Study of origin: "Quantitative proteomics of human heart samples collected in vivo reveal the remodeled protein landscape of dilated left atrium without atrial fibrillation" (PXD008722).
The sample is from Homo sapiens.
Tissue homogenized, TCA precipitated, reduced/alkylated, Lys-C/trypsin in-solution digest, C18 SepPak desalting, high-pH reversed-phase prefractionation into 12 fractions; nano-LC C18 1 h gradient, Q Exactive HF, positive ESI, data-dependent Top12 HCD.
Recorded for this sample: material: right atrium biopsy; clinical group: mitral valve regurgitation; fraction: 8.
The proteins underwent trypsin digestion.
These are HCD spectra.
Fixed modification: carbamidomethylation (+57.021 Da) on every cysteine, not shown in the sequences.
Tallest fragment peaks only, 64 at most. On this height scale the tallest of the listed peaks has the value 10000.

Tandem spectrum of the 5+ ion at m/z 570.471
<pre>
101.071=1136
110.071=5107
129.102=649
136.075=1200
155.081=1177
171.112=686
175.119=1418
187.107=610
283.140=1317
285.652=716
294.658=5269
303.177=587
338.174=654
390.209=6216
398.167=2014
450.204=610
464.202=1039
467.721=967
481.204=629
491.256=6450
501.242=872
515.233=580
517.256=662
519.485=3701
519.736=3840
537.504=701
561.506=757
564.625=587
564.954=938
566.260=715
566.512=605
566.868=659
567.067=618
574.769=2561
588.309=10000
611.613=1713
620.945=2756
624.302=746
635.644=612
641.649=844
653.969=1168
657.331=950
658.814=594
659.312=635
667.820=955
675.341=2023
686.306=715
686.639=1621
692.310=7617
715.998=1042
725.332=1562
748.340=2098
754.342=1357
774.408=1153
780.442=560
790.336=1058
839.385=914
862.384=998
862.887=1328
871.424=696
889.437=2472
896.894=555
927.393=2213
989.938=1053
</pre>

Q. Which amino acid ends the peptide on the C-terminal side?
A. Arginine (R).

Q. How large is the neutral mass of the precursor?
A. 2847.319 Da. Working: subtract the proton mass 1.00728 from the m/z, then multiply by 5.

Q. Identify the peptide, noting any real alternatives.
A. PGQDTYQHPPKDSSGQHVDVSPTSQR (0.99)

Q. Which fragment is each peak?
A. 175.119 is y1; 303.177 is y2; 390.209 is y3; 491.256 is y4; 588.309 is y5; 294.658 is y5++; 675.341 is y6; 338.174 is y6++; 774.408 is y7; 889.437 is y8; 155.081 is b2; 283.140 is b3; 398.167 is b4; 790.336 is b7; 927.393 is b8; 464.202 is b8++; 862.384 is b16++; 620.945 is b17+++; 653.969 is b18+++; 692.310 is b19+++; 725.332 is b20+++; 754.342 is b21+++; 285.652 is y5-H2O++; 657.331 is y6-H2O; 871.424 is y8-H2O; 481.204 is b5-H2O; 566.868 is precursor-H2O^5; 567.067 is precursor-NH3^5; 187.107 is VS internal; 101.071 is immonium Q; 110.071 is immonium H; 136.075 is immonium Y; 862.887 is b16++ 13C

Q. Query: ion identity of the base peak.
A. The ion y5 gives the peak at m/z 588.309; it corresponds to the last 5 residues (PTSQR), charge 1+.

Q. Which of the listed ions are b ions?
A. b2, b3, b4, b7, b8, b16, b17, b18, b19, b20 and b21.

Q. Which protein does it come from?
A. Aconitate hydratase, mitochondrial (ACO2, Q99798), residues 539 to 564.

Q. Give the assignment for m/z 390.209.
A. That peak, m/z 390.209, is y3: the last 3 residues (SQR), charge 1+.